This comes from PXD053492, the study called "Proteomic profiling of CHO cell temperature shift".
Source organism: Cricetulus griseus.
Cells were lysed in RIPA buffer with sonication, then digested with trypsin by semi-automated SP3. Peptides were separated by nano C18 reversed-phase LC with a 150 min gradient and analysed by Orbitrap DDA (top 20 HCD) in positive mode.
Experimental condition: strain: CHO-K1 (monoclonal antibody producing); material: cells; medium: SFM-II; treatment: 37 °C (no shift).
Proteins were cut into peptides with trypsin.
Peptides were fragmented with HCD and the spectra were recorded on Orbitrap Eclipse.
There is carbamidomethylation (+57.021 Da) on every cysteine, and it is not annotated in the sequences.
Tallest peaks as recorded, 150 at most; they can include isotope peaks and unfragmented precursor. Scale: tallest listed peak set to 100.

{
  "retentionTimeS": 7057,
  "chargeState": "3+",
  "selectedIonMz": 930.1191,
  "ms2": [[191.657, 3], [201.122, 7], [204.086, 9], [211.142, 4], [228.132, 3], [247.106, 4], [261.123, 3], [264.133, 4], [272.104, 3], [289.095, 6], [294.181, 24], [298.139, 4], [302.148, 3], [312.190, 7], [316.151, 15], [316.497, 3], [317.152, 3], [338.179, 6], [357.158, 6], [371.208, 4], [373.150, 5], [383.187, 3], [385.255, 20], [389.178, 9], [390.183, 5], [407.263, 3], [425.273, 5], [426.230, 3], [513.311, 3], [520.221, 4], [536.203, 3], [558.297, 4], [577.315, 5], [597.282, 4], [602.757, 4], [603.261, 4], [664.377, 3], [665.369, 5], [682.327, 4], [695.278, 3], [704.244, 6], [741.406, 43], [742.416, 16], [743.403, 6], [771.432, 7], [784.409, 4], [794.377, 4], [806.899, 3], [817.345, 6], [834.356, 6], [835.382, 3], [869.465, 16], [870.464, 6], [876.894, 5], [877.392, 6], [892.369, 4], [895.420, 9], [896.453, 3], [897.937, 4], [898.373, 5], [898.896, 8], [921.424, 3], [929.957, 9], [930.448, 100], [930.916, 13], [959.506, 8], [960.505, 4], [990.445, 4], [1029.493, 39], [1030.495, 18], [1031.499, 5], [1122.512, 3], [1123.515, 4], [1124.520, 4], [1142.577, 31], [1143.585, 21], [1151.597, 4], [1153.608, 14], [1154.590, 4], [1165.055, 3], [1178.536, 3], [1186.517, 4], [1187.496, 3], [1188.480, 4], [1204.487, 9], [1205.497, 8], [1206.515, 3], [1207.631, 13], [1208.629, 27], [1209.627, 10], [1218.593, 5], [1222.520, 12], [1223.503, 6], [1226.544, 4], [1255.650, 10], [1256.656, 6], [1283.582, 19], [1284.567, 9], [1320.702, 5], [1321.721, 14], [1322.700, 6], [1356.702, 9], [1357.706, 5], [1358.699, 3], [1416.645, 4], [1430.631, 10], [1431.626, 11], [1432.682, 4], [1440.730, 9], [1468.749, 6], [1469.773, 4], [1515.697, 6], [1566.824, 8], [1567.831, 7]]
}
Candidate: QYEDQGLGETTPLTIICQPMQPLR
ID confidence: 0.99
PTMs: only the fixed ones; Calculated monoisotopic mass: 2787.3572 Da; Share of listed intensity explained: 40%; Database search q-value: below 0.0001
Marked peaks:
m/z 228.132: int. GLG
m/z 264.133: a(2)
m/z 294.181: int. TPL-H2O
m/z 312.190: int. TPL
m/z 357.158: int. QPM
m/z 371.208: y(6)++
m/z 385.255: y(3)
m/z 425.273: int. PLTI
m/z 513.311: y(4)
m/z 536.203: b(4)
m/z 704.244: b(6)-NH3
m/z 741.406: y(6)
m/z 742.416: y(6) M+1
m/z 817.345: b(7)-NH3
m/z 834.356: b(7)
m/z 869.465: y(7)
m/z 870.464: y(7) M+1
m/z 1029.493: y(8)
m/z 1030.495: y(8) M+1
m/z 1031.499: y(8) M+2
m/z 1142.577: y(9)
m/z 1143.585: y(9) M+1
m/z 1204.487: b(11)-H2O
m/z 1205.497: b(11)-H2O M+1
m/z 1222.520: b(11)
m/z 1255.650: y(10)
m/z 1256.656: y(10) M+1
m/z 1356.702: y(11)
m/z 1357.706: y(11) M+1
m/z 1358.699: y(11) M+2
m/z 1432.682: b(13)
m/z 1469.773: y(12)
m/z 1515.697: b(14)-H2O
m/z 1566.824: y(13)
m/z 1567.831: y(13) M+1